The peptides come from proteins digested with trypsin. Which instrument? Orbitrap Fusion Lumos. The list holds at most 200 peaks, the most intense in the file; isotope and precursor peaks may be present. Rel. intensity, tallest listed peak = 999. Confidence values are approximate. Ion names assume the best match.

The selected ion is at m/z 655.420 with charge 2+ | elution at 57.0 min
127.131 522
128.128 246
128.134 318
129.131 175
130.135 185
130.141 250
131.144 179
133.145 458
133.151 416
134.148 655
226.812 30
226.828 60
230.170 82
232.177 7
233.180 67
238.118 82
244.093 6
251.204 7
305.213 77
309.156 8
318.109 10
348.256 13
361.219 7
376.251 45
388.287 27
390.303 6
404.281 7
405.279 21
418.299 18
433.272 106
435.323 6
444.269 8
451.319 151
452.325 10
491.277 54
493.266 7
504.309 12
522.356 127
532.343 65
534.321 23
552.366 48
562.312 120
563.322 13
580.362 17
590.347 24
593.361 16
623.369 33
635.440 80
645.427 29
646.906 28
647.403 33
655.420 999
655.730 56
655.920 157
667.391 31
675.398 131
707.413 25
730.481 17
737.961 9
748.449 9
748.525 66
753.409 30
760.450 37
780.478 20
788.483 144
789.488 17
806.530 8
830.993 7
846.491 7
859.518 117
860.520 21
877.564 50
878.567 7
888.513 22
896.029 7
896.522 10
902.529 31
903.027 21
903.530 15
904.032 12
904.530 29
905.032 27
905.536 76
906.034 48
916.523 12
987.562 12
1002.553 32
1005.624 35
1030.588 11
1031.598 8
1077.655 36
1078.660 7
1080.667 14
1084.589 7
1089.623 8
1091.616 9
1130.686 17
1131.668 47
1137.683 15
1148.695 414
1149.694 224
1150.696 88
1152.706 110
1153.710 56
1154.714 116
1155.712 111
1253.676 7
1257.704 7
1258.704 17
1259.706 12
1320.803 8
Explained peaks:
451.319	y1
522.356	y2
635.440	y3
748.525	y4
376.251	b1
562.312	b3
675.398	b4
788.483	b5
859.518	b6
348.256	a1
534.321	a3
647.403	a4
646.906	precursor-NH3^2
655.420	precursor^2
305.213	intact tag
127.131	tag reporter
128.128	tag reporter
128.134	tag reporter
129.131	tag reporter
130.135	tag reporter
130.141	tag reporter
131.144	tag reporter
133.145	tag reporter
133.151	tag reporter
134.148	tag reporter
452.325	y1+i
655.920	precursor^2+i
789.488	b5+i
860.520	b6+i
Ranking: {"[+304.2071]-AADILAK[+304.2071]": "85%"}
Mods: a TMTpro tag on the N-terminus and a TMTpro tag on K7
Formula: C47[13C]14H106N10[15N]4O16
Share of listed intensity explained: 66%
Cleavages seen: 5 of 6
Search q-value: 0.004